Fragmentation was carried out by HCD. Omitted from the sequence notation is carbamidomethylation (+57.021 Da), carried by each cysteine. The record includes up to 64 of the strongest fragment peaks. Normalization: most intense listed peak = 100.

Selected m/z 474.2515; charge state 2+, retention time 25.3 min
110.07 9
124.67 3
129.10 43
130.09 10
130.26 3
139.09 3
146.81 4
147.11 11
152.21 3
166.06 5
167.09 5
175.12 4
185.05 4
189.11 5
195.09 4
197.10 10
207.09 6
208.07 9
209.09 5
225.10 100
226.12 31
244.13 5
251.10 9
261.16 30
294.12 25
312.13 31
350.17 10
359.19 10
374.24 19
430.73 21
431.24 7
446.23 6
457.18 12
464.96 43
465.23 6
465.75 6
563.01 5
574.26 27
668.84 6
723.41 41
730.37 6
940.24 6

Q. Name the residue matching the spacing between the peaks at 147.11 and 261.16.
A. The gap amounts to 114.05; the matching residue is asparagine (N) at residue mass 114.04.

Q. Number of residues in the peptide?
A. Peptide length = 8 residues.

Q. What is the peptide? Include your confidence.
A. SHSYVLNK - 99%

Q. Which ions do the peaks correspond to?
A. immonium H 110.07, y1-18 129.10, y1-17 130.09, y1 147.11, a2 197.10, b2-18 207.09, b2 225.10, y2-17 244.13, internal SY 251.10, y2 261.16, b3-18 294.12, b3 312.13, internal SYV 350.17, y3 374.24, y7^2 430.73, b4-18 457.18, b5 574.26, y6 723.41

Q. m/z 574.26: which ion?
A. m/z 574.26 is identified as b5, representing the first 5 residues (SHSYV), charge 1+.